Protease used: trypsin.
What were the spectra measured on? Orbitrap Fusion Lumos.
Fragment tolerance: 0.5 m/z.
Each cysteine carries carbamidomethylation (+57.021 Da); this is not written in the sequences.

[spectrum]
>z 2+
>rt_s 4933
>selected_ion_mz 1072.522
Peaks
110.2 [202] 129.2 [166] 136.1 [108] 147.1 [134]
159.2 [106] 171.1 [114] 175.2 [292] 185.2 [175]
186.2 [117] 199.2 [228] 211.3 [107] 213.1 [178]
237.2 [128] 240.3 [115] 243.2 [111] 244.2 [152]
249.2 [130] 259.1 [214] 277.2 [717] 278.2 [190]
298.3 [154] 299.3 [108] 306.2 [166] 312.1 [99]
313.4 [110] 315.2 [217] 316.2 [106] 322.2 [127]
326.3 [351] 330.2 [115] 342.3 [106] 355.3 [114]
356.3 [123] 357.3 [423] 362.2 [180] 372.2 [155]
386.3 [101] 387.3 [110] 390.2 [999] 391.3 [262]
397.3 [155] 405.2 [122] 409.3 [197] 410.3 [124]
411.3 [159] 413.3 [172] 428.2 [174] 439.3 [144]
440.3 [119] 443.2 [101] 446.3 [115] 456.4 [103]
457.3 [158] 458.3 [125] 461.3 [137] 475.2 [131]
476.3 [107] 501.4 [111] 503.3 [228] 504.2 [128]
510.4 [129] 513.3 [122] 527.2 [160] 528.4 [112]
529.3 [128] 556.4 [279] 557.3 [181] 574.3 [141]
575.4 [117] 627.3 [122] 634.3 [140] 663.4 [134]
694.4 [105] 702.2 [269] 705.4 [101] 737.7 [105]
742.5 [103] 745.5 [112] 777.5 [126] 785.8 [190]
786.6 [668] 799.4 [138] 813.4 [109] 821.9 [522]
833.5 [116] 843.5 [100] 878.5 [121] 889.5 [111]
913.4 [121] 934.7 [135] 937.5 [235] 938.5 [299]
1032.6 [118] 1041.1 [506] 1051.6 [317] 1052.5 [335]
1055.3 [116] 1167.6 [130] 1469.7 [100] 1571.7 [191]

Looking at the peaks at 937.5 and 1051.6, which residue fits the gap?
For a gap of 114.1, the match is asparagine (N), with residue mass 114.0.

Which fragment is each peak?
175.2: y1 +R
322.2: y2 +F
409.3: y3 +S
937.5: y7
1051.6: y8 +N
737.7: y12^2
821.9: y14^2 +AP
934.7: y16^2 +LI
277.2: b2 +M[+15.9949]E
390.2: b3 +L
503.3: b4 +I
574.3: b5 +A
742.5: b7 +PA
259.1: b2-H2O
372.2: b3-H2O
249.2: a2
362.2: a3
475.2: a4
556.4: y4 or b5-H2O
110.2: H immonium

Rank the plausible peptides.
M[+15.9949]ELIAPAHVDNPFHFSFR
Conf.: 99%

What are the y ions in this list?
y1, y2, y3, y7, y8, y12, y14 and y16.